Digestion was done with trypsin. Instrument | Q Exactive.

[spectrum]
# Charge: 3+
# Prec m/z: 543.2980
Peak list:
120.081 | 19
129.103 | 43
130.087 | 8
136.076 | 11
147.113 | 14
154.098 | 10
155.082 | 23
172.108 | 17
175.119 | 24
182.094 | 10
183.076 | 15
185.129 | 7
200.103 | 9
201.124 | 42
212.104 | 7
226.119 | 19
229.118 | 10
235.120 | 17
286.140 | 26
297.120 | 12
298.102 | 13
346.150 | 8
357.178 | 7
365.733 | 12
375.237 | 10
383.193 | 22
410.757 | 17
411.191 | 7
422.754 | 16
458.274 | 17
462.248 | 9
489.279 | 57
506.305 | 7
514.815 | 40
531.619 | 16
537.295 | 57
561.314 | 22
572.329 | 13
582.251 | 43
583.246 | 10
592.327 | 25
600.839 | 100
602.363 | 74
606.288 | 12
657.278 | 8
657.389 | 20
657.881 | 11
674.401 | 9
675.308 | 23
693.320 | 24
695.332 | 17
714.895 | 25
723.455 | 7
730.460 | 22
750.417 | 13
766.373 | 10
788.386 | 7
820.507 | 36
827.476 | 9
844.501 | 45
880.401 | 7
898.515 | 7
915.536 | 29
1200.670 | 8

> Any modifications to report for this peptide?
No, none.

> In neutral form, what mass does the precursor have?
Computed: 1626.872 Da. Method: (m/z − 1.00728) × 3.

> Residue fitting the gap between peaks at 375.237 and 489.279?
The gap equals 114.042 and corresponds to asparagine (N), which has a residue mass of 114.043.

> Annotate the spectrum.
175.119: y1 | 375.237: y3 | 489.279: y4 | 602.363: y5 | 730.460: y6 | 365.733: y6++ | 844.501: y7 | 422.754: y7++ | 915.536: y8 | 458.274: y8++ | 514.815: y9++ | 572.329: y10++ | 1200.670: y11 | 600.839: y11++ | 714.895: y13++ | 750.417: y14++ | 200.103: b2 | 827.476: y7-NH3 | 898.515: y8-NH3 | 506.305: y9-NH3++ | 592.327: y11-NH3++ | 182.094: b2-H2O | 183.076: b2-NH3 | 297.120: b3-H2O | 298.102: b3-NH3 | 411.191: b4-NH3 | 582.251: b6-H2O | 695.332: b7-H2O | 766.373: b8-H2O | 172.108: a2 | 537.295: prec-H2O+++ | 185.129: int(LA) | 201.124: int(SI) | 229.118: int(DI) | 286.140: int(DIG) | 357.178: int(ADIG)

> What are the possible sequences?
QADIGDLANKLNSIR
ID confidence: 0.99
Also possible: none in contention

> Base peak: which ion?
The peak at m/z 600.839 is the ion y11++, which here means the last 11 residues (GDLANKLNSIR), charge 2+.

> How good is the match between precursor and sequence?
m/z calculated: 543.2969. Resulting error: +2.0 ppm.